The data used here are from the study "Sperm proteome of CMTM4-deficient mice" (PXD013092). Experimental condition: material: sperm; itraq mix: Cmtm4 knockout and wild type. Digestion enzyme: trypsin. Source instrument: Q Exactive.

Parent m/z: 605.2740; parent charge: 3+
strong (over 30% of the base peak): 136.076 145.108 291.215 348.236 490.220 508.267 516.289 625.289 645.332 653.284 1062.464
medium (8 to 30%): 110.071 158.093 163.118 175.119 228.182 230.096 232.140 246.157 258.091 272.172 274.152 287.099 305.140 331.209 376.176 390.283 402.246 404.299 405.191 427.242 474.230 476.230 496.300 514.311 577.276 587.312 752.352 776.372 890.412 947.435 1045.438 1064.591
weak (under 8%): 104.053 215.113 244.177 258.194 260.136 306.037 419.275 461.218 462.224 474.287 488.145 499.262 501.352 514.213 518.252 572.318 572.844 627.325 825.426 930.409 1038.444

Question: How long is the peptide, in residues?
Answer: The peptide is 15 residues long.

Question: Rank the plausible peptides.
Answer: [iTRAQ4plex]-C[Carbamidomethyl]ANYVN[Deamidated]GNMENAVGR - 99%

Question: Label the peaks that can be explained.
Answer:
y1 +R	175.119
y2 +G	232.140
y3 +V	331.209
y4 +A	402.246
y5 +N	516.289
y6 +E	645.332
y7 +M	776.372
y8 +N	890.412
y9 +G	947.435
y10 +N[Deamidated]	1062.464
b1 +[iTRAQ4plex]-C[Carbamidomethyl]	305.140
b2 +A	376.176
b3 +N	490.220
b4 +Y	653.284
b5 +V	752.352
b8 +N[Deamidated]GN	1038.444
y1-NH3	158.093
y2-NH3	215.113
y5-NH3	499.262
y6-H2O	627.325
y9-NH3	930.409
y10-NH3	1045.438
a3	462.224
a4	625.289
internal-N[Deamidated]GN	287.099
immonium M	104.053
immonium Y	136.076
tag ion	145.108

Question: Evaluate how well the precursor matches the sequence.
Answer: Referenced to the computed m/z of 605.2741, the error is -0.2 ppm.

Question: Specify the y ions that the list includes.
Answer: y1, y2, y3, y4, y5, y6, y7, y8, y9 and y10.

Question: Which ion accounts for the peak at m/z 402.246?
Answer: Identity of m/z 402.246: y4 - the last 4 residues (AVGR), charge 1+.